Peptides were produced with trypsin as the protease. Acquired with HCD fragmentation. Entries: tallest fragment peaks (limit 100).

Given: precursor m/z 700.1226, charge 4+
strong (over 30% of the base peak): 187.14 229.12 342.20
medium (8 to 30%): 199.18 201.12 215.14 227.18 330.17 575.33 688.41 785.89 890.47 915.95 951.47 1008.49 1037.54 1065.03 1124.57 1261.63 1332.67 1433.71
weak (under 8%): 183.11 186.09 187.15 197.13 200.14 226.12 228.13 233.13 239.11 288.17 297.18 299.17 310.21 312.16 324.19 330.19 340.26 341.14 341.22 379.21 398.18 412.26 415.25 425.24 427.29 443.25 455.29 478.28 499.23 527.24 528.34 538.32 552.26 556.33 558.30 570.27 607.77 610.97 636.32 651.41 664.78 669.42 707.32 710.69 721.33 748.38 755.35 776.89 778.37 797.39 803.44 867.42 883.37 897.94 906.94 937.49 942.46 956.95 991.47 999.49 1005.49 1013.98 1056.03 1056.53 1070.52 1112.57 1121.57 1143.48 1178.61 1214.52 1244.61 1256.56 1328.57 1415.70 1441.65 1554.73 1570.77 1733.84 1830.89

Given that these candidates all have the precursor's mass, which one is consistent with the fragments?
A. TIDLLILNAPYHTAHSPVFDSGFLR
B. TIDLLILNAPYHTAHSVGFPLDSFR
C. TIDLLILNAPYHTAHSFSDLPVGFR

C.

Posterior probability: 0.99
Assigned peaks: [(379.21, "y3"), (478.28, "y4"), (575.33, "y5"), (288.17, "y5++"), (688.41, "y6"), (803.44, "y7"), (890.47, "y8"), (1037.54, "y9"), (1124.57, "y10"), (1261.63, "y11"), (1332.67, "y12"), (1433.71, "y13"), (1570.77, "y14"), (785.89, "y14++"), (1733.84, "y15"), (867.42, "y15++"), (1830.89, "y16"), (915.95, "y16++"), (610.97, "y16+++"), (951.47, "y17++"), (1008.49, "y18++"), (1065.03, "y19++"), (1121.57, "y20++"), (215.14, "b2"), (330.17, "b3"), (443.25, "b4"), (556.33, "b5"), (669.42, "b6"), (558.30, "y5-NH3"), (1244.61, "y11-NH3"), (1415.70, "y13-H2O"), (776.89, "y14-H2O++"), (906.94, "y16-H2O++"), (942.46, "y17-H2O++"), (999.49, "y18-H2O++"), (1056.03, "y19-H2O++"), (1056.53, "y19-NH3++"), (1112.57, "y20-H2O++"), (197.13, "b2-H2O"), (312.16, "b3-H2O"), (425.24, "b4-H2O"), (538.32, "b5-H2O"), (651.41, "b6-H2O"), (187.14, "a2"), (415.25, "a4"), (528.34, "a5"), (186.09, "internal NA"), (199.18, "internal LL-CO"), (200.14, "internal LN-CO"), (201.12, "internal ID-CO"), (227.18, "internal LL"), (228.13, "internal LN"), (229.12, "internal ID"), (239.11, "internal HT"), (299.17, "internal LNA"), (310.21, "internal LPV"), (340.26, "internal LLI"), (341.22, "internal ILN"), (342.20, "internal IDL"), (398.18, "internal PYH"), (412.26, "internal ILNA"), (455.29, "internal IDLL"), (499.23, "internal PYHT"), (570.27, "internal PYHTA"), (707.32, "internal PYHTAH")]